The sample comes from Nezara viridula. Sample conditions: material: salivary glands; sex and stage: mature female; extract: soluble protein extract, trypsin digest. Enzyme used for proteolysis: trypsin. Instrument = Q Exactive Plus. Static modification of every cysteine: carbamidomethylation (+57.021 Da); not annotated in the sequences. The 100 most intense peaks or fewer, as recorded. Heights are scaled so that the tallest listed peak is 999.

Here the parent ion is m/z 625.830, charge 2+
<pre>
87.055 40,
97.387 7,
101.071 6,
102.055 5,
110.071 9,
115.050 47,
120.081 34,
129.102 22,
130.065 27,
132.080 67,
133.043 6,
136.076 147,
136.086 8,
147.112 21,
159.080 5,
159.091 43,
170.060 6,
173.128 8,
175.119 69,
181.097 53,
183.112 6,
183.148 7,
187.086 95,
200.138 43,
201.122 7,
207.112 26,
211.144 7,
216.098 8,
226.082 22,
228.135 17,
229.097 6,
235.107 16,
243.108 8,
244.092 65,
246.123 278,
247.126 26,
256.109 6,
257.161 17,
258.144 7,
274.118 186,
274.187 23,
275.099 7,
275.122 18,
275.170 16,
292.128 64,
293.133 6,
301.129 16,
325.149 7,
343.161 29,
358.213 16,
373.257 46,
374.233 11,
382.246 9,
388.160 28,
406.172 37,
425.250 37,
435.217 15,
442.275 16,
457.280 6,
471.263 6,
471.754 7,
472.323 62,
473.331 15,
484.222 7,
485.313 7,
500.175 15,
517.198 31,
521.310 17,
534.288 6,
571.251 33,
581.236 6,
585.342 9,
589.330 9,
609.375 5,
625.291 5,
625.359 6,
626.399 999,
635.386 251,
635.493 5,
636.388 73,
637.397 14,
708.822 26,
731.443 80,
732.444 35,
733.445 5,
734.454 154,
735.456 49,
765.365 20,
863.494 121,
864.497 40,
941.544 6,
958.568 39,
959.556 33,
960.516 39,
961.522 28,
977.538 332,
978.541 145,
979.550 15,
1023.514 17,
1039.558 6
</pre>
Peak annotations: immonium N = 87.055, immonium E = 102.055, immonium Y = 136.076, immonium W = 159.091, y(1)+ = 175.119, internal NE-CO = 216.098, internal NE-H2O = 226.082, internal NE = 244.092, a(2)+ = 246.123, a(2)+ isotope = 247.126, b(2)-H2O+ = 256.109, y(2)-NH3+ = 257.161, b(2)+ = 274.118, y(2)+ = 274.187, b(2)+ isotope = 275.122, internal WN = 301.129, internal NEV-H2O = 325.149, internal NEV = 343.161, y(3)+ = 373.257, b(3)+ = 388.160, y(4)+ = 472.323, y(4)+ isotope = 473.331, b(4)-NH3+ = 500.175, b(4)+ = 517.198, y(5)+ = 635.386, y(5)+ isotope = 636.388, y(5)+ 2nd isotope = 637.397, y(6)+ = 734.454, y(6)+ isotope = 735.456, y(7)+ = 863.494, y(7)+ isotope = 864.497, y(8)-NH3+ = 960.516, y(8)-NH3+ isotope = 961.522, y(8)+ = 977.538, y(8)+ isotope = 978.541, y(8)+ 2nd isotope = 979.550
Candidates: {"SWNEVYVVVR": "confident, 99%"}
Mods: none; Molecular formula: C58H87N15O16; Explained intensity: 53%; Cleavages seen: 8 of 9; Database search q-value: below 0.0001; Observed mass: 1249.645 Da; Residues whose order the peaks leave open: S1-W2
Looks chimeric with: YQNLPLFVQK, 2+, precursor 625.35. Ions: y(1)+ = 147.112, y(2)+ = 275.170, b(2)+ = 292.128, b(3)+ = 406.172, y(4)+ = 521.310, y(6)+ = 731.443, y(8)+ = 958.568